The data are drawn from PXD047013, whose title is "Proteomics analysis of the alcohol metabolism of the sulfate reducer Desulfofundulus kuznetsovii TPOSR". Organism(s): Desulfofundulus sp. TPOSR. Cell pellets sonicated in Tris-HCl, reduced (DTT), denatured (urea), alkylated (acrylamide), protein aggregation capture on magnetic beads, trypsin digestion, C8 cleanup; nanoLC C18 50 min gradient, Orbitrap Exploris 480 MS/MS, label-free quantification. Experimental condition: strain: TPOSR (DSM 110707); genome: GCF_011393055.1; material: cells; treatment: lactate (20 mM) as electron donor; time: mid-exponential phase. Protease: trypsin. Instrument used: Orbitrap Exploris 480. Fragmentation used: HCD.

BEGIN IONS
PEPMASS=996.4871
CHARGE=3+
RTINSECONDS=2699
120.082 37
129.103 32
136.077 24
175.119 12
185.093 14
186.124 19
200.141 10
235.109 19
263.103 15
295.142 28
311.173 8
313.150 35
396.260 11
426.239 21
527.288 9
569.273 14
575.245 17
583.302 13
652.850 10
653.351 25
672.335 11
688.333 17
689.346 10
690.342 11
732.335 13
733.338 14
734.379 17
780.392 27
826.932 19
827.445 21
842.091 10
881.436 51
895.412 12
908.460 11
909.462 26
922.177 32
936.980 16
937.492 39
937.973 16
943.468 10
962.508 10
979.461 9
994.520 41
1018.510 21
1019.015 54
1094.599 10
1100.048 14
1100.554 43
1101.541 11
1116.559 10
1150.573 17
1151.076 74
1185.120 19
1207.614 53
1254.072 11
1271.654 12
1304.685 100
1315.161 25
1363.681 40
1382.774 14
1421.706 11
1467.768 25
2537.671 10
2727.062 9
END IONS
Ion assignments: [(120.08, "imm. F"), (136.08, "imm. Y"), (175.12, "y1"), (185.09, "PS internal"), (186.12, "GK internal"), (235.11, "a2"), (263.10, "b2"), (295.14, "PSQ-18 internal"), (311.17, "PNV internal"), (313.15, "PSQ internal"), (575.25, "b5"), (652.85, "y11^2"), (688.33, "b6"), (690.34, "PSQLTY internal"), (734.38, "y12^2"), (780.39, "y6"), (826.93, "y14^2"), (881.44, "y7"), (908.46, "y15^2"), (936.98, "y16^2"), (994.52, "y8"), (1018.51, "y17^2"), (1100.05, "y18^2"), (1150.57, "y19^2"), (1207.61, "y10"), (1304.69, "y11"), (1467.77, "y12")]
Candidate sequences:
- FDPSQLTYYGYGKYPNVLTSLEFER | 99%
Formula: C140H199N31O42; Monoisotopic mass: 2986.4389 Da; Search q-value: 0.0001; From protein: Heterodisulfide reductase subunit A (SAMN02745219_00967, A0A1M6DM15); Protein positions: 186-210; Precursor neutral mass: 2986.439 Da